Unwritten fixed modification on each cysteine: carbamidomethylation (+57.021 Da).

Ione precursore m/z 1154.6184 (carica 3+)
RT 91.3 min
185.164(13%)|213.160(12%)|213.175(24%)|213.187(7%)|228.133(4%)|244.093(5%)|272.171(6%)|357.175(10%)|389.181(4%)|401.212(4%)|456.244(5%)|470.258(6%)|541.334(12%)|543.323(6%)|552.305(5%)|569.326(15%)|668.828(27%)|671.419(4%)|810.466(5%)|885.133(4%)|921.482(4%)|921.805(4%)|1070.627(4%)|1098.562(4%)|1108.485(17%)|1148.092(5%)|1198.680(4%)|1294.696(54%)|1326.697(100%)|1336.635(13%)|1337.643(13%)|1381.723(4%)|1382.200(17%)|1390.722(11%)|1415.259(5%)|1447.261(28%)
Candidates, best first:
- VLENILQPM[Oxidation]IVSGMLEHETIQGVSGVKPTGLR (0.80)
- VLENILQPMIVSGM[Oxidation]LEHETIQGVSGVKPTGLR (0.10)
Protein: Unconventional myosin-Va (Myo5a, Q99104); Taxon: Mus musculus; Measured neutral mass: 3460.833 Da
Interpreted peaks for the first candidate: a2 (185.164); b2 (213.160); NI internal (228.133); EN internal (244.093); y5^2+ (272.171); LEN internal (357.175); SGML internal (389.181); b4 (456.244); LENI internal (470.258); a5 (541.334); y5 (543.323); b5-NH3 (552.305); b5 (569.326); y6 (671.419); b7 (810.466); y11 (1070.627); y21^2+ (1098.562); y22^2+ (1148.092); y12 (1198.680); y25-CH4SO^2+ (1294.696); y25^2+ (1326.697); y26-H2O^2+ (1381.723); y26-NH3^2+ (1382.200); y26^2+ (1390.722); y27-CH4SO^2+ (1415.259); y27^2+ (1447.261)

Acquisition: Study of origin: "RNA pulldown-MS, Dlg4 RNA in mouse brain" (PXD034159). Species: Mus musculus. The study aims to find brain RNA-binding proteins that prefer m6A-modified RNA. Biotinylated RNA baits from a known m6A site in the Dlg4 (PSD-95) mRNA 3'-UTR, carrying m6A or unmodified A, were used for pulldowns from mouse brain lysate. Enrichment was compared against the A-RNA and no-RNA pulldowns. Adult mouse brain lysate incubated with 5'-biotin RNA probes (A or m6A) on streptavidin-agarose, washed, eluted with free biotin; LC-MS/MS on Q Exactive HF, some runs by MudPIT. Sample details: material: brain lysate; extract: RNA pulldown eluate (biotin elution). Proteins were digested with trypsin. The peptides were measured on Q Exactive HF.